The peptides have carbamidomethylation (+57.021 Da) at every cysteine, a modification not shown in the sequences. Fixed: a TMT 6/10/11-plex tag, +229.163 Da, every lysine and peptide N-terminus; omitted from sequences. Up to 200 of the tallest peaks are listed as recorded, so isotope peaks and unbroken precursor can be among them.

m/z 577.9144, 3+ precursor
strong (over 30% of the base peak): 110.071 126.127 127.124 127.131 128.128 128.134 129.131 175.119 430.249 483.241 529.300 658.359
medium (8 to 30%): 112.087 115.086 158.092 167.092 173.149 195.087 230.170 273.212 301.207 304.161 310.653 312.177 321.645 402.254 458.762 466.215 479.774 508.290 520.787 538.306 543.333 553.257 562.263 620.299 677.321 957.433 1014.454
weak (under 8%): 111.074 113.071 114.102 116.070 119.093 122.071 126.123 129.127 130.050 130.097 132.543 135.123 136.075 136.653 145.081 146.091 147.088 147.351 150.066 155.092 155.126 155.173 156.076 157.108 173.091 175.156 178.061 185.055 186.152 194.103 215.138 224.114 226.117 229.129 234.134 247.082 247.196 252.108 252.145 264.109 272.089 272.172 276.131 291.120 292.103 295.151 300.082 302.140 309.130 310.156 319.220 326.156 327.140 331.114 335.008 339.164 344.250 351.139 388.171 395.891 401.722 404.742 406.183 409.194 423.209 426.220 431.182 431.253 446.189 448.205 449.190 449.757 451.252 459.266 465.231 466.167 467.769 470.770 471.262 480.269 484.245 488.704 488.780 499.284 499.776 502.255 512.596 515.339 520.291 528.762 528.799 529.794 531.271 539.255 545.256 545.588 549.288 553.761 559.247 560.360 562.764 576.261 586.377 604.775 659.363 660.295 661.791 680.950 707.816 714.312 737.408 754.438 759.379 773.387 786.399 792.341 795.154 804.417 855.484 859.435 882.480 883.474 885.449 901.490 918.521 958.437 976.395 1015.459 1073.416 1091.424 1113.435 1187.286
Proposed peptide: AELDDS[+79.9663]DGHGNHR (99%)
Mods: phosphorylation on S6; Calculated monoisotopic mass: 1730.7212 Da; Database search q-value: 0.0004; Protein: Solute carrier family 12 member 4 (SLC12A4, Q9UP95); Protein positions: 32-44; Taxon: Homo sapiens
Fragment annotation: {"110.071": "Imm-H", "111.074": "Imm-H M+1", "112.087": "Imm-R-NH3", "126.123": "reporter ion", "126.127": "reporter ion", "127.124": "reporter ion", "127.131": "reporter ion", "128.128": "reporter ion", "128.134": "reporter ion", "129.127": "reporter ion", "129.131": "reporter ion", "157.108": "y1-H2O", "158.092": "y1-NH3", "167.092": "int. GH-CO", "175.119": "y1", "195.087": "int. GH", "224.114": "int. NH-CO", "230.170": "intact tag", "252.108": "int. NH", "273.212": "a1", "295.151": "y2-NH3", "301.207": "b1", "302.140": "y5-NH3^2+", "309.130": "int. HGN", "310.653": "y5^2+", "312.177": "y2", "339.164": "y6^2+", "402.254": "a2", "409.194": "y3-NH3", "426.220": "y3", "430.249": "b2", "431.253": "b2 M+1", "446.189": "int. HGNH", "465.231": "y4-H2O", "466.215": "y4-NH3", "483.241": "y4", "484.245": "y4 M+1", "488.704": "y9-H3PO4^2+", "515.339": "a3", "543.333": "b3", "545.256": "precursor-H3PO4^3+", "545.588": "precursor-H3PO4^3+ M+1", "576.261": "b9-H3PO4^2+", "604.775": "b10-H3PO4^2+", "620.299": "y5", "658.359": "b4", "659.363": "b4 M+1", "660.295": "y6-NH3", "661.791": "b11-H3PO4^2+", "677.321": "y6", "773.387": "b5", "792.341": "y7", "957.433": "b7-H3PO4", "958.437": "b7-H3PO4 M+1", "976.395": "y9-H3PO4", "1014.454": "b8-H3PO4", "1015.459": "b8-H3PO4 M+1", "1091.424": "y10-H3PO4"}

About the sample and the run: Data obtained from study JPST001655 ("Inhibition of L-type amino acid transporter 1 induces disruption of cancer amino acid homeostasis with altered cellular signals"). The specimen is from Homo sapiens. Conditions of this sample: material: biliary tract cancer cells; strain: KKU-100; time: 15 min; extract: Fe(III)-IMAC phosphopeptide enrichment. The peptides come from proteins digested with trypsin. What were the spectra measured on? Q Exactive.